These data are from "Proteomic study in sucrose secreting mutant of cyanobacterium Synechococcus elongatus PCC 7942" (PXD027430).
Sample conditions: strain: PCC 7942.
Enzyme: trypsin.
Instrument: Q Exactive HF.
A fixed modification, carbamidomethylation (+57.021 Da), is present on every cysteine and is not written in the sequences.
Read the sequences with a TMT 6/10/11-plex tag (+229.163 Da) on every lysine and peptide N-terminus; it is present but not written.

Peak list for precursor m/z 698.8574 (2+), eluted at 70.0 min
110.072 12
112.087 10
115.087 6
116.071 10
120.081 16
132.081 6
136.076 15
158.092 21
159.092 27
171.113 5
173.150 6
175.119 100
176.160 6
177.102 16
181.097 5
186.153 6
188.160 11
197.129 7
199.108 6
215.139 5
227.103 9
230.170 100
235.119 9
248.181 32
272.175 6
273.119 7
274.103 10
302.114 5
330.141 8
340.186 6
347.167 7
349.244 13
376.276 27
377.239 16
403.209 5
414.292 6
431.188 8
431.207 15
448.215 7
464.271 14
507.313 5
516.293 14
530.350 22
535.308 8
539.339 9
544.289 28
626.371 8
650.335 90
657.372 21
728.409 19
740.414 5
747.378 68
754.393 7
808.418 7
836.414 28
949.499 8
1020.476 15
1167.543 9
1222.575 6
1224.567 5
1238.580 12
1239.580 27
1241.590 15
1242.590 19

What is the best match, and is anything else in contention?
FSADWLTGDR
Confidence: very high, 99%
Not ruled out: none in contention

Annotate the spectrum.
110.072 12 ?
112.087 10 imm R-NH3
115.087 6 ?
116.071 10 ?
120.081 16 imm F
132.081 6 ?
136.076 15 ?
158.092 21 y1-NH3+
159.092 27 imm W
171.113 5 ?
173.150 6 ?
175.119 100 y1+
176.160 6 ?
177.102 16 ?
181.097 5 ?
186.153 6 ?
188.160 11 ?
197.129 7 internal LT-H2O
199.108 6 ?
215.139 5 internal LT
227.103 9 ?
230.170 100 cleaved tag
235.119 9 ?
248.181 32 ?
272.175 6 ?
273.119 7 y2-NH3+
274.103 10 internal SAD
302.114 5 internal DW
330.141 8 y3-NH3+
340.186 6 ?
347.167 7 y3+
349.244 13 a1+
376.276 27 ?
377.239 16 b1+
403.209 5 ?
414.292 6 ?
431.188 8 y4-NH3+
431.207 15 ?
448.215 7 y4+
464.271 14 b2+
507.313 5 a3+
516.293 14 ?
530.350 22 ?
535.308 8 b3+
539.339 9 ?
544.289 28 ?
626.371 8 ?
650.335 90 b4+
657.372 21 ?
728.409 19 ?
740.414 5 ?
747.378 68 y6+
754.393 7 ?
808.418 7 a5+
836.414 28 b5+
949.499 8 b6+
1020.476 15 y9+
1167.543 9 ?
1222.575 6 ?
1224.567 5 ?
1238.580 12 ?
1239.580 27 ?
1241.590 15 ?
1242.590 19 ?

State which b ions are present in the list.
b1, b2, b3, b4, b5 and b6.

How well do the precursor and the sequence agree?
Calculation gives m/z 698.8566, hence an error of +1.2 ppm.

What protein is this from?
4-alpha-glucanotransferase (Synpcc7942_1019, Q31PH0), residues 475 to 484.